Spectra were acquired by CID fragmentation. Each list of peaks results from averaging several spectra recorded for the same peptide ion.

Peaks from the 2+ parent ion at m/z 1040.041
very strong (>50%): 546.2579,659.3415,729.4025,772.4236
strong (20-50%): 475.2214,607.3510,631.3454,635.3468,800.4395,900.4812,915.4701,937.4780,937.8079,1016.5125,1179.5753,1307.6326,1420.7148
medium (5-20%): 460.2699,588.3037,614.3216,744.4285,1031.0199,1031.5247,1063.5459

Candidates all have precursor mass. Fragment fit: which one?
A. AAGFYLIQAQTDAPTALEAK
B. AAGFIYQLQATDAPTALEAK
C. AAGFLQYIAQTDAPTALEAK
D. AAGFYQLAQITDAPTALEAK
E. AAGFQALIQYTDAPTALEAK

Answer: E

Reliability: very strong, 99%
Peak assignments: 659.34 b7, 772.42 b8, 729.40 y7, 546.26 b6, 1307.63 y12, 1016.51 y10, 900.48 b9, 1179.58 y11, 475.22 b5, 800.44 y8, 915.47 y9, 631.35 a7, 1420.71 y13, 1063.55 b10, 1031.52 precursor-NH3^2, 460.27 y4, 744.43 a8, 1031.02 precursor-H2O^2